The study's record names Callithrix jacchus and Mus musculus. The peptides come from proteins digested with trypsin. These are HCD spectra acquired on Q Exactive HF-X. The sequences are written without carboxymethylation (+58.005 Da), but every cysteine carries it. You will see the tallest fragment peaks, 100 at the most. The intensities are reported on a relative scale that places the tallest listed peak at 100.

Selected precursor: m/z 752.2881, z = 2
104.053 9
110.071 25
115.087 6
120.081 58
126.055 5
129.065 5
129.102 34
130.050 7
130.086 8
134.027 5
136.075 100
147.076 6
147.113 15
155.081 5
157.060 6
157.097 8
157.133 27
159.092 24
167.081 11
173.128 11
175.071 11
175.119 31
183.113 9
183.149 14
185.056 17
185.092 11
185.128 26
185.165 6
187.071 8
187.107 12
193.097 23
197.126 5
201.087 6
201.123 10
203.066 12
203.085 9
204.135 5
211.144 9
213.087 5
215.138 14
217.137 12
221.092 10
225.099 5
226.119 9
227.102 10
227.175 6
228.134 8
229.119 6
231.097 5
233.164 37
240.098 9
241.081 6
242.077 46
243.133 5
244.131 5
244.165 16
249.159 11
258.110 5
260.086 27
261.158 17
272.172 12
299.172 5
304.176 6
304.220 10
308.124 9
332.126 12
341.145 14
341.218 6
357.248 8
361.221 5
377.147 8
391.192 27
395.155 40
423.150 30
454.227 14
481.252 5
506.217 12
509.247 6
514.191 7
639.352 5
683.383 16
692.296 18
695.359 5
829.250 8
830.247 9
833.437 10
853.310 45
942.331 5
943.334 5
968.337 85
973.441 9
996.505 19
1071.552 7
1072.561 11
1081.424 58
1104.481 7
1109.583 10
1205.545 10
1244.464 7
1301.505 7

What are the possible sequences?
DSGYIDCWDSER, confident

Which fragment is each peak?
- 136.08: imm. Y
- 159.09: imm. W
- 175.07: a2
- 175.12: y1
- 185.06: b2-H2O
- 203.07: b2
- 242.08: b3-H2O
- 260.09: b3
- 308.12: int. SGY
- 391.19: y3
- 395.16: a4
- 423.15: b4
- 506.22: y4
- 692.30: y5
- 853.31: y6
- 968.34: y7
- 1081.42: y8
- 1301.51: y10

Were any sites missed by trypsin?
No, none.

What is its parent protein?
LIM and calponin homology domains-containing protein 1 (Limch1, Q3UH68, Mus musculus), residues 176 to 187 (not unique: other genes encoding it, 1).

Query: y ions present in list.
y1, y3, y4, y5, y6, y7, y8 and y10.

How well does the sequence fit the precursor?
-0.2 ppm, based on a calculated m/z of 752.2883.